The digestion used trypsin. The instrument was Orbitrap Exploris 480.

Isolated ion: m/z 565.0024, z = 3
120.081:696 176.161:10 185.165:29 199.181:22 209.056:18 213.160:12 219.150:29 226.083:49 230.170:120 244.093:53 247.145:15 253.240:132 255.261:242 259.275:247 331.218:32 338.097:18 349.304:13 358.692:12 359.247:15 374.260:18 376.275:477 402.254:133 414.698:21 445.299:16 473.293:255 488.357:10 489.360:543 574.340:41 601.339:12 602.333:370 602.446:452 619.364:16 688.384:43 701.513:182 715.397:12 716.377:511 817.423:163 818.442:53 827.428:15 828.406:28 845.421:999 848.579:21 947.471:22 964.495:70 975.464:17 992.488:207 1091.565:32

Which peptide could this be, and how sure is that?
(+229.16)-TAAENEFVLLK(+229.16) (confidence 0.99)

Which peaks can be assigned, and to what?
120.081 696 immonium F
176.161 10 ?
185.165 29 internal-VL-CO
199.181 22 ?
209.056 18 ?
213.160 12 internal-VL
219.150 29 internal-FV-CO
226.083 49 internal-EN-H2O
230.170 120 intact tag
244.093 53 internal-EN
247.145 15 internal-FV
253.240 132 ?
255.261 242 ?
259.275 247 ?
331.218 32 b1
338.097 18 ?
349.304 13 ?
358.692 12 ?
359.247 15 y1-NH3
374.260 18 a2
376.275 477 y1
402.254 133 b2
414.698 21 ?
445.299 16 a3
473.293 255 b3
488.357 10 ?
489.360 543 y2
574.340 41 a4
601.339 12 ?
602.333 370 b4
602.446 452 y3
619.364 16 ?
688.384 43 a5
701.513 182 y4
715.397 12 ?
716.377 511 b5
817.423 163 a6
818.442 53 ?
827.428 15 ?
828.406 28 ?
845.421 999 b6
848.579 21 y5
947.471 22 ?
964.495 70 a7
975.464 17 b7-NH3
992.488 207 b7
1091.565 32 b8